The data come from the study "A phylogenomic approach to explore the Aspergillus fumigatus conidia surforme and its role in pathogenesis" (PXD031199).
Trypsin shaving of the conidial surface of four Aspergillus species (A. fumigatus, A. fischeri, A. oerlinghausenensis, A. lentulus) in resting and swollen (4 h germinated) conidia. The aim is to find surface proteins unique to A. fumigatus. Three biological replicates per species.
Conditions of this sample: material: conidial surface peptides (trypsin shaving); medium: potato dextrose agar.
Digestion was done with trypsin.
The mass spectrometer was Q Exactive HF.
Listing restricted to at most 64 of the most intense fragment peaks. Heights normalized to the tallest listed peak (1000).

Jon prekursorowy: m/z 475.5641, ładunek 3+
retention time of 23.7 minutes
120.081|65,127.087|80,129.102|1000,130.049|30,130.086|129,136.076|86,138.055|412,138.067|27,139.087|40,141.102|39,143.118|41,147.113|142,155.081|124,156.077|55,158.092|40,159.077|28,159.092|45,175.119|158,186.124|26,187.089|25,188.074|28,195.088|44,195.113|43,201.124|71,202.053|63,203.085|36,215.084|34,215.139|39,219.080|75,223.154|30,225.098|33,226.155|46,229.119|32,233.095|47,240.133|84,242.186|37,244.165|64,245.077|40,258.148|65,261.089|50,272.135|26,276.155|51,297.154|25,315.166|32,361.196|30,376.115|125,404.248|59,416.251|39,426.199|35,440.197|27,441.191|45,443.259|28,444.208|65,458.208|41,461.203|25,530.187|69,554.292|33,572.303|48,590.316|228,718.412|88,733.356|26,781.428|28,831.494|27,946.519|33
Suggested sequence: AM(ox)MEDLKGEKEK, 0.85 or AMM(ox)EDLKGEKEK, 0.10
Calculated monoisotopic mass: 1423.6687 Da | Bonds covered: 8 of 11 | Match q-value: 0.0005 | Protein: Hydrophobic surface binding protein A-domain-containing protein (ALT_0314, A0AAN6BRX2) | Order taken from the database: A1-M2, M3-E4, G8-E9
Interpreted peaks (top candidate):
y(1) +K: 147.113
y(2) +E: 276.155
y(3) +K: 404.248
y(5) +GE: 590.316
y(6) +K: 718.412
y(7) +L: 831.494
y(7)(2+): 416.251
y(8) +D: 946.519
b(2) +AM(ox): 219.080
y(1)-H2O: 129.102
y(1)-NH3: 130.086
y(2)-H2O: 258.148
y(5)-H2O: 572.303
b(2)-CH4SO: 155.081
int KGE-H2O: 297.154
int KGE: 315.166
int MED: 376.115
int KGEK: 443.259
int GEKE: 444.208